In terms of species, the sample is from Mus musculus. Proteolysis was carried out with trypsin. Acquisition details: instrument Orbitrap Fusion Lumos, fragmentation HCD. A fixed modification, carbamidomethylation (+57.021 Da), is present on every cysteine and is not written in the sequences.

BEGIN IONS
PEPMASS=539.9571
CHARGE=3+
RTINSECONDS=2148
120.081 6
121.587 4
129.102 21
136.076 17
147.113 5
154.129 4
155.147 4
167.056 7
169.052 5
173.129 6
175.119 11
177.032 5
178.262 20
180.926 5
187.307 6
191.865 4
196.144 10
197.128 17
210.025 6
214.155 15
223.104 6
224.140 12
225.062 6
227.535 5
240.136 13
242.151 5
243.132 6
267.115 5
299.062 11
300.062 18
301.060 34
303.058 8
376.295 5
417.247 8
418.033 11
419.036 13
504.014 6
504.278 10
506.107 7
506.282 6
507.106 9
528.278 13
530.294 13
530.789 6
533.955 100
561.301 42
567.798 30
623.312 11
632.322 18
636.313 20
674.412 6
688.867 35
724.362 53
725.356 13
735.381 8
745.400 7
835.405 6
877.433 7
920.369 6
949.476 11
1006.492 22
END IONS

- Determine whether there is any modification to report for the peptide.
  No reportable modification.

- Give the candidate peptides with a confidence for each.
    QLIEKGPQYGSLER (confidence 99%)

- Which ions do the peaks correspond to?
  136.08: imm(Y) | 175.12: y1 | 214.16: a2 | 224.14: b2-18 | 242.15: b2 | 243.13: internal IE | 417.25: y3 | 504.28: y4 | 533.96: precursor-18^3 | 561.30: y5 | 567.80: y10^2 | 623.31: y11-18^2 | 632.32: y11^2 | 688.87: y12^2 | 724.36: y6 | 745.40: y13^2 | 835.41: y7-17 | 949.48: y8 | 1006.49: y9

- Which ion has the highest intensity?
  That's precursor-18^3 at m/z 533.955, in other words the whole peptide after loss of water.

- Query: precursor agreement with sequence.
  Calculated m/z 539.9580 implies an error of -1.7 ppm.

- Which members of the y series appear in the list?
  y1, y3, y4, y5, y6, y8, y9, y10, y11, y12 and y13.

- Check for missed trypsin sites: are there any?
  The enzyme failed to cut after K5, giving a count of 1.